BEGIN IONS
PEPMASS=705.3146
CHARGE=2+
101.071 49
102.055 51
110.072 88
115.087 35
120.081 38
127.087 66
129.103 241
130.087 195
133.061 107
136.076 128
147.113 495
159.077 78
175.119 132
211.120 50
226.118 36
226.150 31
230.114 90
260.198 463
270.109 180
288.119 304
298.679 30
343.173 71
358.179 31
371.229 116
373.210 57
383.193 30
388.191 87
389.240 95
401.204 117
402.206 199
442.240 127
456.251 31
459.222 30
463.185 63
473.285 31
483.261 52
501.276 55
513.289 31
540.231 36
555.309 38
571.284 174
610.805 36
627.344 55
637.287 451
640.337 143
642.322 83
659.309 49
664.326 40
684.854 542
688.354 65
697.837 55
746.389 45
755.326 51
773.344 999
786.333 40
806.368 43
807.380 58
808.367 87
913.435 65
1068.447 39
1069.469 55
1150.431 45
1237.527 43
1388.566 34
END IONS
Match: ARDVESDPC[+47.9847]EIK (90%)
Calculated mass: 1408.6140 Da | Cleavages seen: 8 of 11 | Precursor neutral mass: 1408.615 Da | Residues whose order the peaks leave open: A1-D3, S6-D7
Explained peaks: 773.344 = b7, 147.113 = y1, 260.198 = y2, 637.287 = y5, 129.103 = y1-18, 130.087 = y1-17, 571.284 = b5, 442.240 = b4, 371.229 = y3-18, 389.240 = y3, 343.173 = b3, 102.055 = immonium E, 755.326 = b7-18, 211.120 = b2-17, 1150.431 = b10, 540.231 = y4

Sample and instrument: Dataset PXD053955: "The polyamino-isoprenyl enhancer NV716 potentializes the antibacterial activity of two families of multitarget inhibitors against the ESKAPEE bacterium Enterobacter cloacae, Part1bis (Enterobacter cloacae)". The specimen is from Enterobacter cloacae. Recorded for this sample: strain: ATCC 23355; material: cell lysate; extract: streptavidin enrichment of click-labelled proteins. Proteins were proteolysed with trypsin. Data were collected on Q Exactive Plus. The software merged each recognised isotope cluster into one peak at charge 1.